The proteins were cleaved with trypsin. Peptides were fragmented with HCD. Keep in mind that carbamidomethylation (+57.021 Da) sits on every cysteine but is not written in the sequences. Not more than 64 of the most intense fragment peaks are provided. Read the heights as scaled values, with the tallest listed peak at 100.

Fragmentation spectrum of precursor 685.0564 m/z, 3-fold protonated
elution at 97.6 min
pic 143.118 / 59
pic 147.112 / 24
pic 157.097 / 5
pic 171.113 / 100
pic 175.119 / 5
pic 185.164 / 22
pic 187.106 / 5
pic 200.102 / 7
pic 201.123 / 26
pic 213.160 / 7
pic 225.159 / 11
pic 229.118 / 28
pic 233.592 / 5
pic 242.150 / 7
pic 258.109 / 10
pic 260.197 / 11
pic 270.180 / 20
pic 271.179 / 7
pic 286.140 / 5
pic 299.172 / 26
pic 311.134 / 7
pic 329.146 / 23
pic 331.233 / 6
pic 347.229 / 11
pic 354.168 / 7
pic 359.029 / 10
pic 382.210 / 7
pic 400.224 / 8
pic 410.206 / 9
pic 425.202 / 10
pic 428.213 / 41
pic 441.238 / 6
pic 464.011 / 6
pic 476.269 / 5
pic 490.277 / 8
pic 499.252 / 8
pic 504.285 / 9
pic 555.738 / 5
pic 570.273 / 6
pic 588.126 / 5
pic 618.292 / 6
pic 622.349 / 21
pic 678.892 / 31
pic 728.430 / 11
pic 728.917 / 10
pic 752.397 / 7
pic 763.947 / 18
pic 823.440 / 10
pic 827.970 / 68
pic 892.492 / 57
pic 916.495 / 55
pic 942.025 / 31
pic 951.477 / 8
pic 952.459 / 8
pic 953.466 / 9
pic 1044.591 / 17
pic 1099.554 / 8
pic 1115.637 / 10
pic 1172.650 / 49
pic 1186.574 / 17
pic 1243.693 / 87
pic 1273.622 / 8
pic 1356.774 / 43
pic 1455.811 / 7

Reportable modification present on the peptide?
No reportable modification.

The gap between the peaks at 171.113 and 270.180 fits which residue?
The gap equals 99.067 and corresponds to valine (V), which has a residue mass of 99.068.

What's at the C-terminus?
Lysine [K].

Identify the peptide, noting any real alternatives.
{"VAVEGAAVIAGAKPTEIESLK": "99%"}

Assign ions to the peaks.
{"147.112": "y1", "260.197": "y2", "347.229": "y3", "476.269": "y4", "916.495": "y8", "1044.591": "y9", "1115.637": "y10", "1172.650": "y11", "1243.693": "y12", "622.349": "y12 2+", "1356.774": "y13", "678.892": "y13 2+", "728.430": "y14 2+", "763.947": "y15 2+", "827.970": "y17 2+", "892.492": "y18 2+", "942.025": "y19 2+", "171.113": "b2", "270.180": "b3", "143.118": "a2", "185.164": "internal VI-CO", "200.102": "internal GAA", "201.123": "internal SL", "213.160": "internal VI", "229.118": "internal VE", "242.150": "internal AAV", "258.109": "internal EGA", "286.140": "internal VEG", "299.172": "internal GAAV", "329.146": "internal EGAA", "570.273": "internal PTEIE"}

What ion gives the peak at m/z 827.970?
m/z 827.970 corresponds to y17 2+, i.e. the last 17 residues (GAAVIAGAKPTEIESLK), charge 2+.